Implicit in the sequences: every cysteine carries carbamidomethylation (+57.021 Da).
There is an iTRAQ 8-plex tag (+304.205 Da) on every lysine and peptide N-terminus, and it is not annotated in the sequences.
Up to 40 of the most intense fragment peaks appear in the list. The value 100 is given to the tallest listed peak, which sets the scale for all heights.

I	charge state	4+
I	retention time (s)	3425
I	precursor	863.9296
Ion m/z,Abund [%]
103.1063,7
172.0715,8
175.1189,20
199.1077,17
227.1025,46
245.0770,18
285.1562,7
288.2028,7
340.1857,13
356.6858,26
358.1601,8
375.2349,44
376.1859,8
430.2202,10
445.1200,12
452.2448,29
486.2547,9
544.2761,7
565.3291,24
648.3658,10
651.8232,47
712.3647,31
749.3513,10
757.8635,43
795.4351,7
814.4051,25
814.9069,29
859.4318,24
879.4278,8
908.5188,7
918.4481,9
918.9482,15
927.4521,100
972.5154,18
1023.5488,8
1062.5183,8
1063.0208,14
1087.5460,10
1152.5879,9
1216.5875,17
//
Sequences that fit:
  M[+15.9949]IM[+15.9949]FLDELGNVPELPDTTEHSRTDLSR	high
Calculated monoisotopic mass: 3451.6906 Da; Precursor mass error: -0.4 ppm; Explained intensity: 90%; Backbone bonds with an ion: 15 of 26; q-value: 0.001; Measured neutral mass: 3451.689 Da
Peak labels:
172.0715 → internal GN
175.1189 → y1
199.1077 → internal PE-CO
227.1025 → internal PE
245.0770 → internal DE
285.1562 → internal LGN
340.1857 → internal PEL
358.1601 → internal LDE
375.2349 → y3
376.1859 → internal FLD
452.2448 → b1
486.2547 → y8++
565.3291 → b2
648.3658 → b3-CH4SO
651.8232 → y11++
712.3647 → b3
749.3513 → y13-NH3++
757.8635 → y13++
795.4351 → b4-CH4SO
814.4051 → y14++
814.9069 → y14++ isotope
859.4318 → b4
908.5188 → b5-CH4SO
918.4481 → y16-H2O++
918.9482 → y16-H2O++ isotope
927.4521 → y16++
972.5154 → b5
1023.5488 → b6-CH4SO
1062.5183 → y19++
1063.0208 → y19++ isotope
1087.5460 → b6
1152.5879 → b7-CH4SO
1216.5875 → b7

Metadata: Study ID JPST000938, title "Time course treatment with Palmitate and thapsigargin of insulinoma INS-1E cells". Sample species: Rattus rattus. Recorded for this sample: material: INS-1E insulinoma cells; strain: INS-1E. The enzyme used for digestion was trypsin. How were the spectra acquired? On LTQ Orbitrap Velos, using HCD.